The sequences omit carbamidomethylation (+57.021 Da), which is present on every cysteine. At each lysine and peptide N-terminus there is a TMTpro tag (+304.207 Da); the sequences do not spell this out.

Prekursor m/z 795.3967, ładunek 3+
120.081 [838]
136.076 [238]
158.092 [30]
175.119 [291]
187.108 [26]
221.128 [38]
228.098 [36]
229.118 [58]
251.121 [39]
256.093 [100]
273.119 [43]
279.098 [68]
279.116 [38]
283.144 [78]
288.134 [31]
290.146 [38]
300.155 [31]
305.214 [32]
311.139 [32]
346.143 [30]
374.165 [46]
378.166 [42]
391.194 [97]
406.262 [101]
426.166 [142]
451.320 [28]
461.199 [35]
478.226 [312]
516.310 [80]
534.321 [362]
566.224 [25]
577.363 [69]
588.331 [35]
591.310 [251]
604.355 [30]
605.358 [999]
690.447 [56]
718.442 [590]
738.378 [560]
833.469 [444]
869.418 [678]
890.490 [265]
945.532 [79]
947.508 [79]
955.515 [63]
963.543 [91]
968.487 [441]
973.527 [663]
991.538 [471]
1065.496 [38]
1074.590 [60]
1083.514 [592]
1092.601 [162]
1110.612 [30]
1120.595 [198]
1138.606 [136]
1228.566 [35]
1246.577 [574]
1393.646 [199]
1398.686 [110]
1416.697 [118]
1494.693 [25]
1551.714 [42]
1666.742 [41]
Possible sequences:
#1 TQALDGTFYDVMFLSTDR: 0.99
Chemical formula: C100[13C]7H163N23[15N]2O34S; Monoisotopic mass: 2383.1691 Da; Bonds covered: 17 of 17; Precursor neutral mass: 2383.168 Da
Labelled peaks: {"120.081": "Imm-F", "136.076": "Imm-Y", "158.092": "y1-NH3+", "175.119": "y1+", "229.118": "LD internal", "251.121": "MF-CO internal", "273.119": "y2-NH3+", "279.098": "YD internal", "279.116": "MF internal", "283.144": "FY-CO internal", "290.146": "y2+", "300.155": "ALD internal", "305.214": "tag ion", "311.139": "FY internal", "346.143": "DVM internal", "374.165": "y3-NH3+", "378.166": "YDV internal", "391.194": "y3+", "406.262": "b1+", "426.166": "FYD internal", "461.199": "y4-NH3+", "478.226": "y4+", "516.310": "b2-H2O+", "534.321": "b2+", "577.363": "a3+", "588.331": "b3-NH3+", "591.310": "y5+", "605.358": "b3+", "690.447": "a4+", "718.442": "b4+", "738.378": "y6+", "833.469": "b5+", "869.418": "y7+", "890.490": "b6+", "963.543": "a7+", "968.487": "y8+", "973.527": "b7-H2O+", "991.538": "b7+", "1065.496": "y9-H2O+", "1083.514": "y9+", "1110.612": "a8+", "1120.595": "b8-H2O+", "1138.606": "b8+", "1228.566": "y10-H2O+", "1246.577": "y10+", "1393.646": "y11+", "1398.686": "b10-H2O+", "1416.697": "b10+", "1494.693": "y12+", "1551.714": "y13+", "1666.742": "y14+"}

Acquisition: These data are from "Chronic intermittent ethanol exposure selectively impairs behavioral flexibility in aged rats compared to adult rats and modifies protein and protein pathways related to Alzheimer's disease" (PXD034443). Taxon: Rattus norvegicus. Conditions of this sample: material: hippocampus; time: aged (70 weeks old at start); tmt mix: ethanol gavage and water gavage rats; fraction: 3. The digest was prepared with trypsin. Spectra from Q Exactive HF.